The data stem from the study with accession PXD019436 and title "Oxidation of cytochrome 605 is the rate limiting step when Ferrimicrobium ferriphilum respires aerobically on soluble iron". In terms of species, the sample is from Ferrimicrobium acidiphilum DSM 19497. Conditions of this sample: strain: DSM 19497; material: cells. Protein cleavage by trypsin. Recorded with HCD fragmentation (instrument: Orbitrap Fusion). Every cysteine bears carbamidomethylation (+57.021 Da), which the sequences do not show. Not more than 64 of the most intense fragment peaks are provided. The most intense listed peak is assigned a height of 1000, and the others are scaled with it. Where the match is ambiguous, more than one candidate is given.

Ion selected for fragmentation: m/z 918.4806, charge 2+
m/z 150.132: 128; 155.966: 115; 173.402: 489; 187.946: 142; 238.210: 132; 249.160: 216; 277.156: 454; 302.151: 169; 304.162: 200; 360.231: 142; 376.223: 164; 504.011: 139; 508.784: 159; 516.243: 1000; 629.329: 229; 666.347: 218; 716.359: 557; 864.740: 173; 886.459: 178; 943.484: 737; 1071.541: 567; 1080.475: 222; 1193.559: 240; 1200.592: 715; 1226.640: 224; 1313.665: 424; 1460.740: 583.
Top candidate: YLVFLEQGGLSLPDER
Est. probability: 99%
Modified residues: none
Calculated monoisotopic mass: 1834.9465 Da
Share of listed intensity explained: 71%
From protein: Neutral endopeptidase (pepO, A0A0D8FS07)
Protein positions: 143-158
Organism: Ferrimicrobium acidiphilum
Explained peaks: a2+ = 249.160, b2+ = 277.156, y2+ = 304.162, internal LVF = 360.231, b3+ = 376.223, y4+ = 516.243, y5+ = 629.329, y6+ = 716.359, y8+ = 886.459, y9+ = 943.484, y10+ = 1071.541, y11+ = 1200.592, y12+ = 1313.665, y13+ = 1460.740